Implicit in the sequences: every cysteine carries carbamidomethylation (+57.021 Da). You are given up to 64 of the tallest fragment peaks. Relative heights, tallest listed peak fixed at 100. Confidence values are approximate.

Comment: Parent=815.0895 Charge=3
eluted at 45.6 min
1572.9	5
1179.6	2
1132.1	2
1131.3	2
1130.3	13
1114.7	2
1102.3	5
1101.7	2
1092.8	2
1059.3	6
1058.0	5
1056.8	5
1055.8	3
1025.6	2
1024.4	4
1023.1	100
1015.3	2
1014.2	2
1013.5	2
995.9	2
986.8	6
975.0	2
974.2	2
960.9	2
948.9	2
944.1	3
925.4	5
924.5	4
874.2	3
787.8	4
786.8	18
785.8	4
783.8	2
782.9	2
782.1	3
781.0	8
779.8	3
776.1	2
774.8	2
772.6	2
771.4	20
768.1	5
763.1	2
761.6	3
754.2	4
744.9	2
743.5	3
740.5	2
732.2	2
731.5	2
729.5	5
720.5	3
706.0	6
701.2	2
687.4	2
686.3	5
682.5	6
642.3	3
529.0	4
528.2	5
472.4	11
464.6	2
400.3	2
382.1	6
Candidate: SPGSAPVTVIYSNDKRPSDIPSR
Estimated confidence: 99%
Molecular formula: C105H171N31O36
Intensity explained: 20%
Bond coverage: 9 of 22
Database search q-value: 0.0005
Measured neutral mass: 2442.247 Da
Order not shown by the fragments: S1-P2, P6-V7, V9-I10, Y11-R16, P17-D19, I20-R23
Assigned peaks:
b5: 400.3
y4: 472.4
y13^2: 768.1
y7: 771.4
y15^2: 874.2
y16^2: 924.5
b19^2: 986.8
y19^2: 1058.0
y20^2: 1101.7
y21^2: 1130.3

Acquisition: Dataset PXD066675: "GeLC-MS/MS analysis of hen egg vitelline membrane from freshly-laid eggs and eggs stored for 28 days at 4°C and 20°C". The origin of the sample is Gallus gallus. The study asks how the proteome of the hen egg vitelline membrane changes during 28 days of egg storage at 4 °C and at 20 °C. Membranes from freshly laid eggs and from stored eggs were pooled (six pools of four eggs per condition) and analysed by label-free GeLC-MS/MS in technical triplicate. Protein cleavage by trypsin. Source instrument: LTQ Orbitrap Velos. Fragment m/z values are accurate only to about 0.5.